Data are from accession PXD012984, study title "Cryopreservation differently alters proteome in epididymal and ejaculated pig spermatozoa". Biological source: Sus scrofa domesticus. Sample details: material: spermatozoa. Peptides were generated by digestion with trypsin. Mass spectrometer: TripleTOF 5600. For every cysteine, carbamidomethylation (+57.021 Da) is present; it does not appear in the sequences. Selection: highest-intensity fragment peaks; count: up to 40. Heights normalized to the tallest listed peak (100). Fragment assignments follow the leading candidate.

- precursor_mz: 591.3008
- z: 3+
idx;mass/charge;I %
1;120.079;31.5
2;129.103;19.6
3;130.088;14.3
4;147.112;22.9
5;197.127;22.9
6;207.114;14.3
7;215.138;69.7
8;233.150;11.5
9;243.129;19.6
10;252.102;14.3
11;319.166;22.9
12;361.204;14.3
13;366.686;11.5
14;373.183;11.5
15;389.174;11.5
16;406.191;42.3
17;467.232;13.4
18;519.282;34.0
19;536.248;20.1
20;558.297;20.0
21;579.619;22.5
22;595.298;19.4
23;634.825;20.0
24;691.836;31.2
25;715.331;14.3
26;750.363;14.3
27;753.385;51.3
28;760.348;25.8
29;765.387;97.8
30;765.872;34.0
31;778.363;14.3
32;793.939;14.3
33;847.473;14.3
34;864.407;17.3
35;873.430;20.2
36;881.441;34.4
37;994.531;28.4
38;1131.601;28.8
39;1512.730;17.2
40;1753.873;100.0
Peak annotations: immonium F (120.079) | y1-H2O+ (129.103) | y1-NH3+ (130.088) | y1+ (147.112) | a2+ (215.138) | y3+ (319.166) | y4-NH3+ (389.174) | y4+ (406.191) | y5+ (519.282) | y11++ (634.825) | y12++ (691.836) | y7+ (753.385) | b6-H2O+ (760.348) | y13++ (765.387) | b6+ (778.363) | y8-NH3+ (864.407) | b7-H2O+ (873.430) | y8+ (881.441) | y9+ (994.531) | y10+ (1131.601) | y13-NH3+ (1512.730)
Best hit: EIFNHHLQSFLSGDK (90%)
Mods: none
Bond coverage: 11 of 14
Order taken from the database: E1-I2, S9-F10, G13-D14